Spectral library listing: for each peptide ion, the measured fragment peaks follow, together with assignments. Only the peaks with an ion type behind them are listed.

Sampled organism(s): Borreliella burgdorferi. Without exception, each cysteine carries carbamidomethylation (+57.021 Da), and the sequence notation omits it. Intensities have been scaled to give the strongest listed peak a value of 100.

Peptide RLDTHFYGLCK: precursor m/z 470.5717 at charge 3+
(110.071,72) [H immonium]; (120.081,77) [F immonium]; (129.102,62) [y1-H2O]; (130.086,23) [y1-NH3]; (133.043,30) [C(cam) immonium]; (136.076,20) [Y immonium];
(147.113,32) [y1]; (239.114,15) [internal TH]; (289.133,13) [y2-H2O]; (307.144,60) [y2]; (312.168,66) [b5++]; (368.162,13) [internal FYG];
(385.220,76) [b3]; (385.702,34) [b6++]; (462.725,11) [y7++]; (467.234,13) [b7++]; (468.258,17) [b4-H2O]; (477.250,47) [y4];
(486.269,61) [b4]; (495.745,73) [b8++]; (595.333,18) [a5]; (623.328,100) [b5]; (640.314,63) [y5]; (770.396,13) [b6];
(787.383,54) [y6]; (990.482,15) [b8]
ID confidence: firm, 99%

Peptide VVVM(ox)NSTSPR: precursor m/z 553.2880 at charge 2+
(171.149,100) [a2]; (199.144,75) [b2]; (247.112,17) [internal VM(ox)]; (255.146,7) [y2-NH3]; (262.086,5) [internal M(ox)N]; (272.172,14) [y2];
(298.213,10) [b3]; (346.180,5) [internal VVM(ox)]; (359.205,13) [y3]; (361.155,4) [internal VM(ox)N]; (372.686,4) [y7-CH4SO++]; (395.680,4) [y7-H2O++];
(396.173,7) [y7-NH3++]; (404.686,16) [y7++]; (422.221,16) [y8-CH4SO++]; (445.707,5) [y8-NH3++]; (454.220,19) [y8++]; (460.253,20) [y4];
(521.289,4) [precursor-CH4SO++]; (547.285,28) [y5]; (644.301,8) [y6-NH3]; (661.328,96) [y6]; (744.365,54) [y7-CH4SO]; (791.337,6) [y7-NH3];
(808.363,67) [y7]; (843.433,96) [y8-CH4SO]; (890.406,3) [y8-NH3]; (907.431,75) [y8]; (942.501,7) [y9-CH4SO]; (1006.500,7) [y9]
ID confidence: firm, 99%